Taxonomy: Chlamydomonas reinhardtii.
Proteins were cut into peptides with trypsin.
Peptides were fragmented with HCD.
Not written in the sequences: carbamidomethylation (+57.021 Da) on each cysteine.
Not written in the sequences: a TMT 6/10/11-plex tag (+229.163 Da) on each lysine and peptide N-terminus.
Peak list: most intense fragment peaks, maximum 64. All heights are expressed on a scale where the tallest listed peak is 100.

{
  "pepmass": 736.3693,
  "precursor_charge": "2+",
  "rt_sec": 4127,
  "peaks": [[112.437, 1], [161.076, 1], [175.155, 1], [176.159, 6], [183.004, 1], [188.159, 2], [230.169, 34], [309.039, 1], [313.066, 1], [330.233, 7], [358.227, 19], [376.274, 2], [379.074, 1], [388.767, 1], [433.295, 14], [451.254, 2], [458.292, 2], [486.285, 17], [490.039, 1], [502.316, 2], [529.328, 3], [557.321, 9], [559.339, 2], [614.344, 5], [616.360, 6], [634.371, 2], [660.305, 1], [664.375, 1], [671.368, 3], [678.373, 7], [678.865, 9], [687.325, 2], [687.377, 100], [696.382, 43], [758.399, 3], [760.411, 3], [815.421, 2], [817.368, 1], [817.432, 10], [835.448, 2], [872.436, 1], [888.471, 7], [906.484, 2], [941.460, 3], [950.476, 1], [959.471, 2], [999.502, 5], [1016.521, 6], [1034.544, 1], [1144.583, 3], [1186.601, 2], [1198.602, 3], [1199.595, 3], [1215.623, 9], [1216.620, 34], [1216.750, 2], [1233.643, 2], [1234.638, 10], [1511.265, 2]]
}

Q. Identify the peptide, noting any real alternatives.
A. QQAGGSGGS[Phospho]GK
Confidence: 0.99

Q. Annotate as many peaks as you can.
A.
687.377,parent-H3PO4++
230.169,tag ion
358.227,b1
486.285,b2
433.295,y2
817.432,y8-H3PO4
557.321,b3
888.471,y9-H3PO4
330.233,a1
616.360,y5-H3PO4
1016.521,y10-H3PO4
614.344,b4
529.328,a3
760.411,y7-H3PO4
941.460,b9-H3PO4
671.368,b5
758.399,b6
458.292,a2
815.421,b7
502.316,y3-H3PO4
376.274,y1
559.339,y4-H3PO4
872.436,b8

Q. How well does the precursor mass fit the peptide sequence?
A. By calculation the m/z is 736.3690, which means an error of +0.5 ppm.

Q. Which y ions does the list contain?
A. y1 and y2.

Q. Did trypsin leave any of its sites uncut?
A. No.

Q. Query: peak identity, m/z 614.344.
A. At m/z 614.344 the ion is b4, which denotes the first 4 residues (QQAG), charge 1+.